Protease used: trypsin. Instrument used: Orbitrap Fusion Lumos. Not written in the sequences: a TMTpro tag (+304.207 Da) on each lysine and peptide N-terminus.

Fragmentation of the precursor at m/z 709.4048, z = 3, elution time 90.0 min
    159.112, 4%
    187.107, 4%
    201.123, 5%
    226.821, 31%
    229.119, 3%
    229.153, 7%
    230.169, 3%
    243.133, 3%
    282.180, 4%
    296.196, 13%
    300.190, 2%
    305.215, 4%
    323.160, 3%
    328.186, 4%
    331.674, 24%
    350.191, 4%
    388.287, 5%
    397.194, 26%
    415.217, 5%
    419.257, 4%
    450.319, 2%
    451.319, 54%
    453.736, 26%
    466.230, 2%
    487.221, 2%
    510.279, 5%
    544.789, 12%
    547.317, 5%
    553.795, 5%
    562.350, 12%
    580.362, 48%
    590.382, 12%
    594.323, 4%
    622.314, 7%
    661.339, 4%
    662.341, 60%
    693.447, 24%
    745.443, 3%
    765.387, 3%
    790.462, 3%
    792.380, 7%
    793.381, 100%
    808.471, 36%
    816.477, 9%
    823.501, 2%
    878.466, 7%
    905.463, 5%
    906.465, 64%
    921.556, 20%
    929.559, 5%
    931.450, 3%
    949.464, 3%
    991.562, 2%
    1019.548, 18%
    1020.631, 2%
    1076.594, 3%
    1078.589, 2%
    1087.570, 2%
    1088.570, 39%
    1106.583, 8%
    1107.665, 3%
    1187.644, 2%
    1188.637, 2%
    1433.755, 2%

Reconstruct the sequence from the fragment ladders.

The precursor's neutral mass is 2125.193 Da, given m/z 709.4048 and charge 3+.

y fragments, read from the C-terminus, starting with one water and one proton (19.018):
y1 451.319: +432.301 = K(+304.21)
y2 580.362: +129.043 = E
y3 693.447: +113.085 = L/I
y4 808.471: +115.024 = D
y5 921.556: +113.085 = L/I
y6 1020.631: +99.075 = V
y7 1107.665: +87.034 = S
MH+ - last y ion: 1018.53 = an unassigned stretch

The b-ion series, read from the N-terminus, with a start of 1.007 (one proton):
b1 419.257: +418.250 = N with the terminal +304.21
b2 547.317: +128.060 = Q
b3 662.341: +115.024 = D
b4 793.381: +131.040 = M
b5 906.465: +113.084 = L/I
b6 1019.548: +113.083 = L/I
b7 1106.583: +87.035 = S
b(n) 1433.755: +327.172 = an unassigned stretch
Between the last b ion and the whole peptide (MH+ - H2O): 674.43 = an unassigned stretch

So the match is NQDMLLSVLDLEK, and its mass works out to 2125.195 Da. The steps do not tell L from I, so the letters chosen there are not shown by the ladders.

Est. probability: 0.99
Assignments: {"SV-CO internal": 159.112, "SV internal": 187.107, "LS internal": 201.123, "LD internal": 229.119, "LE internal": 243.133, "LSV-H2O internal": 282.180, "LSV internal": 300.190, "intact tag": 305.215, "VLD internal": 328.186, "SVLD internal": 415.217, "b1": 419.257, "y1": 451.319, "b2": 547.317, "y2-H2O": 562.350, "y2": 580.362, "b3": 662.341, "y3": 693.447, "a4": 765.387, "y4-H2O": 790.462, "b4": 793.381, "y4": 808.471, "a5": 878.466, "b5": 906.465, "y5": 921.556, "b6": 1019.548, "y6": 1020.631, "a7": 1078.589, "b7-H2O": 1088.570, "b7": 1106.583, "y7": 1107.665, "b8-H2O": 1187.644, "b10": 1433.755}